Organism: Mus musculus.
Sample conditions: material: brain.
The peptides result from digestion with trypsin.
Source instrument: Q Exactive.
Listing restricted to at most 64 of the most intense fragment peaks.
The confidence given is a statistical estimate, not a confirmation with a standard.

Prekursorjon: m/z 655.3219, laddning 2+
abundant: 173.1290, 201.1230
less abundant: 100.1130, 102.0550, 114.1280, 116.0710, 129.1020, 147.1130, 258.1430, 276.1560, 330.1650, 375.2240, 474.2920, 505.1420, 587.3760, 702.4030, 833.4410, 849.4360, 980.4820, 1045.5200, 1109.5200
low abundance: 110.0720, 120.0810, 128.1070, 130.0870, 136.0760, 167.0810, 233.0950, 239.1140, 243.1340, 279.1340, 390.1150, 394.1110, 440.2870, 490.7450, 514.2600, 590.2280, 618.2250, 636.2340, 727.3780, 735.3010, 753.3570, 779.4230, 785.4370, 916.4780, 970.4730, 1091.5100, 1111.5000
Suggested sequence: SIEMM(ox)DIVVEK
Probability correct: 65%
Lower-ranked matches: SIEM(ox)MDIVVEK, probability 35%
Positional isomers that this scan does not fully resolve.
Explained peaks under the best match: 147.1130 is y1, 276.1560 is y2, 375.2240 is y3, 474.2920 is y4, 587.3760 is y5, 702.4030 is y6, 849.4360 is y7, 980.4820 is y8, 490.7450 is y8^2+, 1109.5200 is y9, 201.1230 is b2, 330.1650 is b3, 129.1020 is y1-18, 130.0870 is y1-17, 258.1430 is y2-18, 785.4370 is y7-64, 916.4780 is y8-64, 1045.5200 is y9-64, 1091.5100 is y9-18, 590.2280 is b5-18, 173.1290 is a2, 243.1340 is internal-IE, 394.1110 is internal-MM(ox)D, 102.0550 is imm. E